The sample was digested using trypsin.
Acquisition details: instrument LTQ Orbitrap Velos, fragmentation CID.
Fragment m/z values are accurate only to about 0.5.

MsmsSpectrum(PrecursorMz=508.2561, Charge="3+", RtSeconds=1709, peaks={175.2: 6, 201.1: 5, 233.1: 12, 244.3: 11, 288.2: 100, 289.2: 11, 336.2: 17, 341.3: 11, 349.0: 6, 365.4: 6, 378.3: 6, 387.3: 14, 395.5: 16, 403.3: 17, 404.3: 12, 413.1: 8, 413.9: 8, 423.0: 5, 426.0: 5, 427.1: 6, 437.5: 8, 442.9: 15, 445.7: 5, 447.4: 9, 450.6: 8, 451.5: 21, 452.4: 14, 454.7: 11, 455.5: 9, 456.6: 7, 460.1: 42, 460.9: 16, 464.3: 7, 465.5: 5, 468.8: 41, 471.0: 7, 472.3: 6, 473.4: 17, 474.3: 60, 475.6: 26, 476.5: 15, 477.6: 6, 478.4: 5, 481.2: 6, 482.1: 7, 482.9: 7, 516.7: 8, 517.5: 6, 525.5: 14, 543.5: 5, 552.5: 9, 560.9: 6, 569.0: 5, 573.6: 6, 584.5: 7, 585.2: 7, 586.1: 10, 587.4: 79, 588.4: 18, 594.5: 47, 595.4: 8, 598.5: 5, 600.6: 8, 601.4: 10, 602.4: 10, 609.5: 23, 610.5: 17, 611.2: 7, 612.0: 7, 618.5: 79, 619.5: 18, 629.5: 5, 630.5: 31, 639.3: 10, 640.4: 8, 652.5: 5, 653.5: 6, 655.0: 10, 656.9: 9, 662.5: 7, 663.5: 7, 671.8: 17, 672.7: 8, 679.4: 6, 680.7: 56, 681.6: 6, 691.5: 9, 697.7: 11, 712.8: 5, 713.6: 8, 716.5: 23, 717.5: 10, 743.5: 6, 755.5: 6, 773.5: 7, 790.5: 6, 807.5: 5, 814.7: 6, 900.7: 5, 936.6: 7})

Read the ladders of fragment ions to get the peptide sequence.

Precursor m/z 508.2561 at 3+ works out to 1521.746 Da neutral mass.

y-ion series, C-terminus onward, starting at 19.018 (water plus a proton):
y1 175.2: +156.2 = R
y2 288.2: +113.0 = L/I
y3 403.3: +115.1 = D
y4 474.3: +71.0 = A
y5 587.4: +113.1 = L/I
y6 716.5: +129.1 = E
The last y ion falls 806.3 short of MH+, which corresponds to residues left unassigned

Take a proton (1.007) as the start and read the b series from the N-terminus:
b? 336.2: +335.2 = residues left unassigned
b? 464.3: +128.1 = K/Q
b? 679.4: +215.1 = a gap (could be K/Q + S, or N + T, in either order)
b? 807.5: +128.1 = K/Q
b? 936.6: +129.1 = E

Together the steps give [335.2 Da](K/Q)[215.1 Da](K/Q)ELADLR, with each open stretch written as its mass. Mass does not tell L from I, so L stands for either.

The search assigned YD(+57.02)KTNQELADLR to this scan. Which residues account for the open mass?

- YD(+57.02): calculated 335.112, observed 335.2
- TN: calculated 215.091, observed 215.1
Calculated mass 1521.742 Da; observed 1521.746 Da.

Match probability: 90%
Interpreted peaks: 288.2 [y2], 618.5 [b10^2], 587.4 [y5], 474.3 [y4], 680.7 [y11^2], 594.5 [y10^2], 460.1 [b7-H2O^2], 468.8 [b7^2], 716.5 [y6], 588.4 [y5+i], 336.2 [b2], 403.3 [y3], 525.5 [b8^2], 717.5 [y6+i], 464.3 [b3], 936.6 [b7], 175.2 [y1], 560.9 [b9^2], 679.4 [b5], 807.5 [b6]